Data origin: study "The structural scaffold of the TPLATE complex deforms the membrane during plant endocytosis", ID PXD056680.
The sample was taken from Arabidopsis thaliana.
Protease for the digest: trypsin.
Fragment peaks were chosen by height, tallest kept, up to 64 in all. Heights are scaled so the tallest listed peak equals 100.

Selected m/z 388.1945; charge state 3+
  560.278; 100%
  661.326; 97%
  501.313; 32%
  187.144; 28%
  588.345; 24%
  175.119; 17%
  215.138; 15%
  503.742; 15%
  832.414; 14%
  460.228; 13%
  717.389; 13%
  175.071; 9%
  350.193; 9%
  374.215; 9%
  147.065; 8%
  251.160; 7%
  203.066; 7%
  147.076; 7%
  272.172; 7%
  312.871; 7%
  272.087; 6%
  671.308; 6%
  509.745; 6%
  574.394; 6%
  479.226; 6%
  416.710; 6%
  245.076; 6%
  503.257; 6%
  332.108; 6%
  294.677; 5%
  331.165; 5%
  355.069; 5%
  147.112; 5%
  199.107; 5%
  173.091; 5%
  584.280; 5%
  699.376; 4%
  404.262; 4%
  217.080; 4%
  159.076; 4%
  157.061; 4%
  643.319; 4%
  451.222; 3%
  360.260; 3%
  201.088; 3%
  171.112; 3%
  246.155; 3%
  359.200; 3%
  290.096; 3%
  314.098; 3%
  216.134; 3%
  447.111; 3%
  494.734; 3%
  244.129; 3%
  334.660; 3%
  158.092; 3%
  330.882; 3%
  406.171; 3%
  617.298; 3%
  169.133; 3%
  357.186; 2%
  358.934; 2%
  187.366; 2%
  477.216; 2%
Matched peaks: y1-NH3+ = 158.092, y1+ = 175.119, a2+ = 216.134, b2+ = 244.129, y4++ = 251.160, int SSD-H2O = 272.087, int SSD = 290.096, y5++ = 294.677, int SDE-H2O = 314.098, b3+ = 331.165, int SDE = 332.108, y6-H2O++ = 350.193, y6++ = 359.200, y3+ = 404.262, y7++ = 416.710, y8-H2O++ = 451.222, y8++ = 460.228, b9++ = 494.734, y4+ = 501.313, y9++ = 503.742, y5+ = 588.345, y6-H2O+ = 699.376, y6+ = 717.389, y7+ = 832.414
Candidates:
1. [+57.0215]-VSSDESPTKR, 0.85
2. anything else, 0.15
Mods: carbamidomethylation on the N-terminus
Molecular formula: C46H79N15O20
Precursor mass error: -0.8 ppm
Stretches of unproven order: T8-K9